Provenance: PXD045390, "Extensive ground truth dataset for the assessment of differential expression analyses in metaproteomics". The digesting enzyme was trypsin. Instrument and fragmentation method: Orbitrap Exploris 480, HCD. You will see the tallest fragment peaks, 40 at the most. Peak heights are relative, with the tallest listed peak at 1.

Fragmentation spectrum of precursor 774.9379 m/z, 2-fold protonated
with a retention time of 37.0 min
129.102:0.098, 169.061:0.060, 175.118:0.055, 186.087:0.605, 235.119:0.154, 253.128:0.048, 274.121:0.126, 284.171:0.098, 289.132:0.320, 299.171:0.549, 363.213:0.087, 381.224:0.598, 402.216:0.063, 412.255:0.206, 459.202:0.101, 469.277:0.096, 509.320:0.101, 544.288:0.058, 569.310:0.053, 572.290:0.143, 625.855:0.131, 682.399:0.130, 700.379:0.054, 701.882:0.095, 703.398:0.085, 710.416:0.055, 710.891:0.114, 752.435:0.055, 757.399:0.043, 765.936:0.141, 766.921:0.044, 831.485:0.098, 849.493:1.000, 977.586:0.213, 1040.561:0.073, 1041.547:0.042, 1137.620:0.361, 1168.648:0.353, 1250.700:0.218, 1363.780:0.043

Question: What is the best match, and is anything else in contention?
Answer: GQILC[+57.0215]KPGSVKPHK (firm)

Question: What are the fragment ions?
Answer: {"129.102": "y1-H2O", "169.061": "b2-NH3", "186.087": "b2", "235.119": "int(PH)", "274.121": "int(LC[+57.0215])", "284.171": "y2", "289.132": "int(C[+57.0215]K)", "299.171": "b3", "363.213": "y3-H2O", "381.224": "y3", "402.216": "int(LC[+57.0215]K)", "412.255": "b4", "469.277": "int(PGSVK)", "509.320": "y4", "544.288": "a5", "569.310": "y10 2+", "572.290": "b5", "625.855": "y11 2+", "682.399": "y12 2+", "700.379": "b6", "701.882": "b13 2+", "752.435": "y7", "765.936": "p-H2O 2+", "831.485": "y8-H2O", "849.493": "y8", "977.586": "y9", "1040.561": "b10", "1137.620": "y10", "1168.648": "b11", "1250.700": "y11", "1363.780": "y12"}

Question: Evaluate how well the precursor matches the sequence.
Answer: By calculation the m/z is 774.9376, which means an error of +0.4 ppm.

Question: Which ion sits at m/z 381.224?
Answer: The peak at m/z 381.224 comes from y3, that is, the last 3 residues (PHK), charge 1+.

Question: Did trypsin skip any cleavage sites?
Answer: No missed cleavages.